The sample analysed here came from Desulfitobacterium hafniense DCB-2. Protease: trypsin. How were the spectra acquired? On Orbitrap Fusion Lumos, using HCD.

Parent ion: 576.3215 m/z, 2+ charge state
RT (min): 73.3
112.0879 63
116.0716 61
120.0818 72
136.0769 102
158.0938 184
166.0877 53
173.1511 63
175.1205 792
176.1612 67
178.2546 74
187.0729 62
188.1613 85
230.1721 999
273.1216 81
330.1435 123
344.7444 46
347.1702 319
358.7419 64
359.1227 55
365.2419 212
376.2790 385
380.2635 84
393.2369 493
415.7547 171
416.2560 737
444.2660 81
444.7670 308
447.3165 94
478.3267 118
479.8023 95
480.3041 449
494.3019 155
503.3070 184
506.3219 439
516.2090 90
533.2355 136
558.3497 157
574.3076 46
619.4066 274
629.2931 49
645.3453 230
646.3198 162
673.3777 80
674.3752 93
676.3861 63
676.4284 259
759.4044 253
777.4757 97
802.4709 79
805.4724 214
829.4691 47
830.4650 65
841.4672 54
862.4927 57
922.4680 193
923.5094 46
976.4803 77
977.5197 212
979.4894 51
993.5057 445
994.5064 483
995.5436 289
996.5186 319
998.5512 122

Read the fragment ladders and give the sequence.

The neutral mass calculated from the precursor m/z 576.3215 and charge 2+ is 1150.628 Da.

y ions in order from the C-terminus, measured from water plus a proton (19.018):
y1 175.1205: +156.1027 = R
y3 347.1702: +172.0497 = tentatively D + G, order unknown
y ion 533.2355: +186.0653 = tentatively W, or A + D, or E + G, order unknown
y ion 646.3198: +113.0843 = L/I
y ion 759.4044: +113.0846 = L/I
Remaining mass between the last y ion and MH+: 392.23 = Y with the terminal +229.16

b ions read from the N-terminal end; the starting point is a proton (1.007):
b1 393.2369: +392.2296 = Y with the terminal +229.16
b2 506.3219: +113.0850 = L/I
b3 619.4066: +113.0847 = L/I
b4 676.4284: +57.0218 = G
b5 805.4724: +129.0440 = E
b6 862.4927: +57.0203 = G
b7 977.5197: +115.0270 = D
From the final b ion to the whole peptide (MH+ minus water): 156.11 = R

So the match is (+229.16)-YILGEGDR, and its mass works out to 1150.619 Da. Caveat: nothing in these steps tells L from I.

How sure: almost certain
Explained peaks: 230.1721 (tag ion); 175.1205 (y1); 393.2369 (b1); 506.3219 (b2); 347.1702 (y3); 619.4066 (b3); 676.4284 (b4); 759.4044 (y7); 805.4724 (b5); 977.5197 (b7); 365.2419 (a1); 158.0938 (y1-NH3); 646.3198 (y6); 533.2355 (y5); 330.1435 (y3-NH3); 478.3267 (a2); 136.0769 (imm(Y)); 777.4757 (a5); 516.2090 (y5-NH3); 273.1216 (y2-NH3); 112.0879 (imm(R-NH3)); 862.4927 (b6); 359.1227 (int GEGD); 629.2931 (y6-NH3)